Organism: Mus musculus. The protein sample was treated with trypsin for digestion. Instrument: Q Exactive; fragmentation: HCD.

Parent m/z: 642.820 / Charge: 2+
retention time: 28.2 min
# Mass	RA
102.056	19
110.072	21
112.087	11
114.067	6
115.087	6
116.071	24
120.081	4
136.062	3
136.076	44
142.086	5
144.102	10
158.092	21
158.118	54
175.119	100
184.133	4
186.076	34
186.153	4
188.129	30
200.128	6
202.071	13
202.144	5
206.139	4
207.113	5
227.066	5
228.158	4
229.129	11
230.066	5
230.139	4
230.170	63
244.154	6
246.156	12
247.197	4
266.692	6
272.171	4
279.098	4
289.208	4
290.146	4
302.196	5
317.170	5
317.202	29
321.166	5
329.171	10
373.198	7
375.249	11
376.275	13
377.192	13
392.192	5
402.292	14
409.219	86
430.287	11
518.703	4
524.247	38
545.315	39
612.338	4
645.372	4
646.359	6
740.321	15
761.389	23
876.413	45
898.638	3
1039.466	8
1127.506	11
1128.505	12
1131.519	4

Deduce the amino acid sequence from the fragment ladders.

A neutral mass of 1283.625 Da follows from the precursor at m/z 642.820 with charge 2+.

y series, reading in from the C-terminus, initial value water plus a proton (19.018):
y1 175.119: +156.101 = R
y2 246.156: +71.037 = A
y3 409.219: +163.063 = Y
y4 524.247: +115.028 = D
y6 740.321: +216.074 = a gap consistent with D + T, or E + S
Remaining mass between the last y ion and MH+: 544.31 = an open gap

Reading the b ions from the N-terminus, with a proton (1.007) as the start:
b1 317.202: +316.195 = S with the terminal +229.16
b2 430.287: +113.085 = L/I
b3 545.315: +115.028 = D
b4 646.359: +101.044 = T
b5 761.389: +115.030 = D
b6 876.413: +115.024 = D
Subtracting water and the last b ion from MH+: 390.21 = an open gap

So the match is [+229.1629]-SIDTDDYAR, and its mass works out to 1283.620 Da. These steps cannot tell L from I.

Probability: 0.99
Annotation: 112.09 [imm. R-NH3], 136.08 [imm. Y], 158.09 [y1-NH3], 175.12 [y1], 229.13 [y2-NH3], 230.17 [tag ion], 246.16 [y2], 279.10 [int(DY)], 289.21 [a1], 317.20 [b1], 392.19 [y3-NH3], 402.29 [a2], 409.22 [y3], 430.29 [b2], 524.25 [y4], 545.32 [b3], 646.36 [b4], 740.32 [y6], 761.39 [b5], 876.41 [b6]